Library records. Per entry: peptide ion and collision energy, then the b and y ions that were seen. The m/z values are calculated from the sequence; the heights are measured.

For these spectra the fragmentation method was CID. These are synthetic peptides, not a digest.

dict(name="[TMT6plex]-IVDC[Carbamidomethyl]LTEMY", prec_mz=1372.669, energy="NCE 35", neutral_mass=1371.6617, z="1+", mz=np.array([442.323, 557.350, 717.380, 830.464, 931.354, 1060.555, 1191.595]), rel=np.array([6, 42, 18, 25, 23, 100, 89]), annotation=["b2", "b3", "b4", "b5", "y7", "b7", "b8"])

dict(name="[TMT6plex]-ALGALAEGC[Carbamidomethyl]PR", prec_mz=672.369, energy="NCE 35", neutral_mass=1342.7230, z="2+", mz=np.array([272.172, 301.207, 345.155, 414.291, 432.202, 465.727, 471.313, 489.224, 542.350, 618.266, 655.434, 689.304, 726.471, 802.388, 855.514, 873.425, 912.535, 930.446, 1043.530, 1072.566, 1169.619]), rel=np.array([9, 45, 1, 32, 3, 1, 22, 100, 41, 15, 51, 24, 38, 22, 70, 16, 14, 100, 43, 28, 4]), annotation=["y2", "b1", "y6^2", "b2", "y3", "y9^2", "b3", "y4", "b4", "y5", "b5", "y6", "b6", "y7", "b7", "y8", "b8", "y9", "y10", "b9", "b10"])

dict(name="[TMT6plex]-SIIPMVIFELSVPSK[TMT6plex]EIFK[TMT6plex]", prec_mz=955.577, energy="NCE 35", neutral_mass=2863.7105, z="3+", mz=np.array([317.202, 318.718, 376.276, 430.286, 523.344, 543.370, 561.868, 605.384, 636.428, 640.423, 653.910, 703.445, 746.961, 765.471, 771.464, 803.503, 868.024, 870.532, 941.558, 983.616, 998.100, 1047.634, 1050.631, 1113.155, 1115.152, 1122.729, 1130.684, 1161.681, 1171.694, 1209.761, 1218.223, 1245.228, 1259.727, 1274.765, 1306.813, 1372.811, 1405.882, 1459.843, 1492.914, 1558.912, 1605.998, 1735.041]), rel=np.array([6, 1, 45, 19, 9, 41, 3, 57, 10, 30, 55, 14, 17, 12, 26, 27, 13, 85, 8, 29, 6, 3, 5, 2, 6, 8, 9, 44, 10, 5, 16, 19, 13, 6, 100, 10, 9, 5, 10, 2, 1, 5]), annotation=["b1", "y3^2", "y1", "b2", "y2", "b3", "y5^2", "y6^2", "y3", "b4", "y7^2", "y8^2", "y9^2", "y4", "b5", "y10^2", "y11^2", "b6", "y12^2", "b7", "y13^2", "y14^2", "b15^2", "y15^2", "b16^2", "y5", "b8", "y16^2", "b17^2", "y6", "y17^2", "b18^2", "b9", "y18^2", "y7", "b10", "y8", "b11", "y9", "b12", "y10", "y11"])

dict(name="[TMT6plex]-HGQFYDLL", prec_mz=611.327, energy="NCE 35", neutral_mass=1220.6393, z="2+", mz=np.array([245.186, 350.192, 431.724, 489.238, 523.276, 545.780, 552.309, 699.378, 862.441, 977.468]), rel=np.array([1, 2, 2, 100, 2, 43, 4, 4, 5, 8]), annotation=["y2", "b4^2", "b5^2", "b6^2", "y4", "b7^2", "b3", "b4", "b5", "b6"])

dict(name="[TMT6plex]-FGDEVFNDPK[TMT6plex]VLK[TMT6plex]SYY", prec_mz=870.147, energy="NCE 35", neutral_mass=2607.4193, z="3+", mz=np.array([549.287, 678.330, 728.452, 777.398, 789.434, 804.427, 842.987, 902.518, 924.466, 966.056, 1001.587, 1030.577, 1038.509, 1153.536]), rel=np.array([4, 1, 100, 2, 1, 2, 4, 1, 1, 1, 1, 4, 1, 34]), annotation=["b3", "b4", "y8^2", "b5", "y4", "b10^2", "y10^2", "y5", "b6", "y12^2", "y6", "y13^2", "b7", "b8"])

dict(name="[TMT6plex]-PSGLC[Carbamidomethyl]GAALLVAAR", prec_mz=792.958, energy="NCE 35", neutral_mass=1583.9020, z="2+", mz=np.array([317.193, 327.223, 392.756, 414.255, 416.262, 421.266, 471.276, 501.282, 529.346, 557.824, 584.361, 586.334, 629.850, 642.430, 713.467, 744.391, 801.413, 841.525, 872.450, 943.487, 1001.556, 1056.571, 1114.640, 1169.655, 1171.662, 1258.694, 1268.723, 1339.760, 1410.798]), rel=np.array([10, 3, 2, 25, 14, 2, 32, 2, 32, 3, 38, 16, 5, 16, 44, 43, 19, 49, 51, 89, 100, 75, 19, 60, 56, 32, 38, 29, 36]), annotation=["y3", "b1", "y8^2", "b2", "y4", "y9^2", "b3", "y10^2", "y5", "y11^2", "b4", "y12^2", "y13^2", "y6", "y7", "b5", "b6", "y9", "b7", "b8", "y10", "b9", "y11", "b10", "y12", "y13", "b11", "b12", "b13"])

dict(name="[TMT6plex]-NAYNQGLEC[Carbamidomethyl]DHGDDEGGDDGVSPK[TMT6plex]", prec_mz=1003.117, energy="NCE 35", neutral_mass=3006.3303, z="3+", mz=np.array([344.213, 358.729, 376.276, 415.250, 473.328, 473.756, 560.361, 578.314, 595.299, 659.429, 692.357, 716.450, 738.836, 766.344, 794.854, 807.366, 820.415, 831.477, 852.368, 864.879, 877.437, 909.881, 944.894, 946.504, 974.402, 990.521, 1031.424, 1060.547, 1065.958, 1088.937, 1094.469, 1119.563, 1146.451, 1158.498, 1174.962, 1189.590, 1215.519, 1224.496, 1268.012, 1279.594, 1297.051, 1304.617, 1316.538, 1332.569, 1394.621, 1419.644, 1476.665, 1531.680, 1728.751]), rel=np.array([5, 2, 15, 5, 39, 9, 30, 7, 2, 4, 9, 65, 1, 18, 11, 28, 14, 29, 36, 5, 8, 70, 17, 2, 24, 10, 4, 18, 2, 41, 3, 16, 100, 1, 11, 20, 12, 47, 18, 8, 6, 14, 1, 4, 24, 5, 18, 7, 1]), annotation=["b1", "y5^2", "y1", "b2", "y2", "y7^2", "y3", "b3", "y10^2", "y4", "b4", "y5", "y13^2", "b11^2", "b12^2", "y14^2", "b5", "y6", "b13^2", "y15^2", "b6", "b14^2", "y16^2", "y7", "b15^2", "b7", "b17^2", "y9", "y18^2", "b18^2", "y19^2", "b8", "b19^2", "y20^2", "b20^2", "y10", "y21^2", "b21^2", "b22^2", "b9", "y22^2", "y11", "b23^2", "y23^2", "b10", "y12", "y13", "b11", "y15"])